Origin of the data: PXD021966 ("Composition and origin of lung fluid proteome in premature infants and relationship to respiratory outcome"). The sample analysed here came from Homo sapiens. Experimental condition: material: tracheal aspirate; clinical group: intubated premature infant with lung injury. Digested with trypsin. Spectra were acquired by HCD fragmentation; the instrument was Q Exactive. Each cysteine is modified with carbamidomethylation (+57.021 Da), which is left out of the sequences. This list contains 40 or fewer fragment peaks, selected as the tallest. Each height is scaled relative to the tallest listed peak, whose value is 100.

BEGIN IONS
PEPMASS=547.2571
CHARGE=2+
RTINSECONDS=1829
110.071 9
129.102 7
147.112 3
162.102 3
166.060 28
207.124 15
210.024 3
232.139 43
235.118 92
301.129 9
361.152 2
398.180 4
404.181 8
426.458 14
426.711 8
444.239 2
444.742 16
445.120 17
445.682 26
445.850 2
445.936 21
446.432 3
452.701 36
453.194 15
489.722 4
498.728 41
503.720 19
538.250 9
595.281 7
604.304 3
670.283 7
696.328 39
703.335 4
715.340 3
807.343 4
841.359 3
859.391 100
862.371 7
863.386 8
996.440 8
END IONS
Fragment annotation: 110.071 immonium H, 207.124 a2, 232.139 y2, 235.118 b2, 301.129 int(HY), 398.180 b3, 489.722 y8-H2O 2+, 498.728 y8 2+, 538.250 precursor-H2O 2+, 595.281 y5, 696.328 y6, 859.391 y7, 862.371 b7, 996.440 y8
Possible sequences:
- PHYTTFDGR - 99%
Mass error: +0.7 ppm | Explained intensity: 59% | Bonds covered: 5 of 8 | Neutral mass: 1092.500 Da